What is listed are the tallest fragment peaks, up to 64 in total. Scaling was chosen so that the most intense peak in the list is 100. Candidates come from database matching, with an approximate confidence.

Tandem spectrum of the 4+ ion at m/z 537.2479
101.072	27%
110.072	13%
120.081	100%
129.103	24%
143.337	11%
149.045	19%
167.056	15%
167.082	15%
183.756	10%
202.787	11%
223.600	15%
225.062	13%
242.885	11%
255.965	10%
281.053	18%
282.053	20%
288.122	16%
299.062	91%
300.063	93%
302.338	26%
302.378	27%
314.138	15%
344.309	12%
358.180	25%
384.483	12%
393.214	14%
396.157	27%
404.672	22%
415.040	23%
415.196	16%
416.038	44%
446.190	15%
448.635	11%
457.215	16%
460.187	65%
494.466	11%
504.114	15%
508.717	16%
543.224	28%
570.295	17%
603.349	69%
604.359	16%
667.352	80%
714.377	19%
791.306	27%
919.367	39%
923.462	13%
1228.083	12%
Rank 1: HGHNETDQPSFTQPLM(+15.99)YK, fairly high
Backbone bonds with an ion: 8 of 17
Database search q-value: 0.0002
Source protein: 2-oxoglutarate dehydrogenase, mitochondrial (KGD1, P20967)
Position in protein: 506-523
Precursor neutral mass: 2144.962 Da
Stretches of unproven order: H1-N4, T6-D7, S10-Q13, M16-K18
Ions assigned: Imm-Q at 101.072, Imm-H at 110.072, Imm-F at 120.081, y_1-18 at 129.103, b_4^2 at 223.600, b_5^2 at 288.122, b_3-18 at 314.138, int(PLM(+15.99)) at 358.180, y_3-64 at 393.214, b_7^2 at 396.157, b_4 at 446.190, y_3 at 457.215, b_8^2 at 460.187, b_9^2 at 508.717, b_10-18^2 at 543.224, y_4 at 570.295, y_5-64 at 603.349, y_5 at 667.352, b_7 at 791.306, b_8 at 919.367

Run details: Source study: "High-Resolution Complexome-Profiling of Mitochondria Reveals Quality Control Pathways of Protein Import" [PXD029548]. The sample material stems from Saccharomyces cerevisiae. Conditions of this sample: material: isolated mitochondria; extract: digitonin-solubilised protein complexes, blue native gel slice; fraction: gel slice 113. The proteins underwent trypsin digestion. The experiment used Orbitrap Exploris 480 as its mass spectrometer.